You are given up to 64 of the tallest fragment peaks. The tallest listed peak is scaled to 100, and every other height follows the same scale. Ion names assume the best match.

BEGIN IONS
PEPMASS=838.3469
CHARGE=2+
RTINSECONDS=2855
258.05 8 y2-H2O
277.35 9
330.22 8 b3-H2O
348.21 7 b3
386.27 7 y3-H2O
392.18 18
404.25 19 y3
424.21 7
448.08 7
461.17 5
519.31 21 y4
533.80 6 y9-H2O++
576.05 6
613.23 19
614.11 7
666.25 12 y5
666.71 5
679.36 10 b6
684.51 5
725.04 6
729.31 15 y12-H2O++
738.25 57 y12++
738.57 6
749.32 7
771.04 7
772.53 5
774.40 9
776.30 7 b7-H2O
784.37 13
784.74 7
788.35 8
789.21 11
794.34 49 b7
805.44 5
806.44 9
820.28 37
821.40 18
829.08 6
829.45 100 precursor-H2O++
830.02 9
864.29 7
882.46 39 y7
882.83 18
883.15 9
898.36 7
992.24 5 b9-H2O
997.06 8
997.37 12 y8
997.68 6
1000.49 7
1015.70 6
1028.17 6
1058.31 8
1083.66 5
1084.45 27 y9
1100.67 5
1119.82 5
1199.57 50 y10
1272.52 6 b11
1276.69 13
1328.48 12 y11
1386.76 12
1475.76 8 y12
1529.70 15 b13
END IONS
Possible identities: {"AEFEDSDSEFDKEK": "99%"}
Modified residues: none
Formula: C71H102N16O31
Monoisotopic mass: 1674.6897 Da
Precursor error: -6.2 ppm
Source protein: Uncharacterized protein (AB1Y20_020727, A0AB34JUF9)

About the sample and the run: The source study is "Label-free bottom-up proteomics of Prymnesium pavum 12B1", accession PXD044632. The sample is from Prymnesium parvum. Sample conditions: strain: 12B1; material: lyophilized cell pellet; extract: tryptic peptides (urea/SDS lysate). Cleaved with trypsin. Instrument: Orbitrap Fusion, CID. Expect fragment mass errors of up to 0.5 m/z.